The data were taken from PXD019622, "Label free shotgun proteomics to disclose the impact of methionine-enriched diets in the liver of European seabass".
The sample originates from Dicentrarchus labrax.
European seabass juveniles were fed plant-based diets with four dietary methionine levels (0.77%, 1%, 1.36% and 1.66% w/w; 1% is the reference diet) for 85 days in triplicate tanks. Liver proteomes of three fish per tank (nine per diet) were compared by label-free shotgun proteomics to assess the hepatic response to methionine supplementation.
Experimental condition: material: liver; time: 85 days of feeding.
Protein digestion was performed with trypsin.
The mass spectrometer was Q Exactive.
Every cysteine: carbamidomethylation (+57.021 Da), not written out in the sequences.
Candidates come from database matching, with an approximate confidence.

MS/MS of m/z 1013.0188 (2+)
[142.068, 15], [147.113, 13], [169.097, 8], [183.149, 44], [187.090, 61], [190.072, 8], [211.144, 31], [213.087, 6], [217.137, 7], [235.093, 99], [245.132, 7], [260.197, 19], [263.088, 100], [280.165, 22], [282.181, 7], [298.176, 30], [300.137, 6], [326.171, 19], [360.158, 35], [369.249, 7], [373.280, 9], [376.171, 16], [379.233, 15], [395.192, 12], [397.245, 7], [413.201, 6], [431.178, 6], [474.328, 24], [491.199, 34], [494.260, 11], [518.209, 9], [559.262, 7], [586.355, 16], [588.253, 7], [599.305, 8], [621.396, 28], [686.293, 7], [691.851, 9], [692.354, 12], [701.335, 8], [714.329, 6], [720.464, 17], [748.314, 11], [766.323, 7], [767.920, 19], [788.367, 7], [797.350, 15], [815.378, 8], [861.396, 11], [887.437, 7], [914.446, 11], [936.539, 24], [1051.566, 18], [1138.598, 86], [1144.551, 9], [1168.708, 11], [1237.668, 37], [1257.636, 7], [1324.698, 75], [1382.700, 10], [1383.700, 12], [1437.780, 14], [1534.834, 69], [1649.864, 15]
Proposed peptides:
#1 MMLDPLSVSDSEVFTIIK (confidence 99%)
Chemical formula: C90H149N19O29S2
Precursor mass error: +1.0 ppm
Intensity explained: 75%
Stretches of unproven order: S11-E12
Labelled peaks:
147.113,y1
260.197,y2
373.280,y3
474.328,y4
621.396,y5
720.464,y6
936.539,y8
1051.566,y9
1138.598,y10
1237.668,y11
1324.698,y12
1437.780,y13
1534.834,y14
767.920,y14 2+
1649.864,y15
263.088,b2
376.171,b3
491.199,b4
588.253,b5
701.335,b6
788.367,b7
887.437,b8
235.093,a2
183.149,internal PL-CO
211.144,internal PL
213.087,internal DP
217.137,internal ML-CO
245.132,internal ML
280.165,internal PLS-H2O
298.176,internal PLS
326.171,internal LDP
360.158,internal MLD
397.245,internal PLSV
413.201,internal DPLS
431.178,internal DSEV
599.305,internal PLSVSD